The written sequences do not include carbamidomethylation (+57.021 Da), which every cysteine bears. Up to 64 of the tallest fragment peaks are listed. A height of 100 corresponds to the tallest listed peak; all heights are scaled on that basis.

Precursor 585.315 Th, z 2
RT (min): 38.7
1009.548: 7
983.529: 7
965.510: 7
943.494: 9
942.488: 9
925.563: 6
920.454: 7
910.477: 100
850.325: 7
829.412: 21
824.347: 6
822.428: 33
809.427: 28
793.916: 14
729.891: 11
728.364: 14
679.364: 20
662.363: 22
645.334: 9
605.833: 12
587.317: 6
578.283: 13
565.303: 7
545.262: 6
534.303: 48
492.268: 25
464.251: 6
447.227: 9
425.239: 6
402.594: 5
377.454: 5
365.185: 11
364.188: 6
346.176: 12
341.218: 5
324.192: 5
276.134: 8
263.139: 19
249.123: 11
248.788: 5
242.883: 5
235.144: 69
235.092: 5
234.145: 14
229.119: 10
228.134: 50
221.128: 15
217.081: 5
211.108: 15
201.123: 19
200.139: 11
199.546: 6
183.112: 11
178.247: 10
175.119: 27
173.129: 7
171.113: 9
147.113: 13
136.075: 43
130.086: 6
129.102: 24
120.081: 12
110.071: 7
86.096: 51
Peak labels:
ion	m/z
y1	147.11
y2	234.15
y3	365.19
y4	464.25
y5	565.30
y6	728.36
y7	829.41
y8	942.49
b2	228.13
b3	341.22
y1-H2O	129.10
y1-NH3	130.09
y4-NH3	447.23
b2-NH3	211.11
b3-NH3	324.19
b4-NH3	425.24
b5-H2O	587.32
a2	200.14
internal YTV-H2O	346.18
internal YTV	364.19
imm L/I	86.10
imm Y	136.08
y8+i	943.49
Sequence: LNLTYTVMSK - 99%
Modifications: none; Bonds covered: 8 of 9; Order taken from the database: L1-N2

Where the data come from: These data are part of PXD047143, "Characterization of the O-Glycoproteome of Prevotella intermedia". Sample organism: Prevotella intermedia ATCC 25611 = DSM 20706. Proteolysis: trypsin. Measurements were performed with Orbitrap Fusion Lumos as the instrument.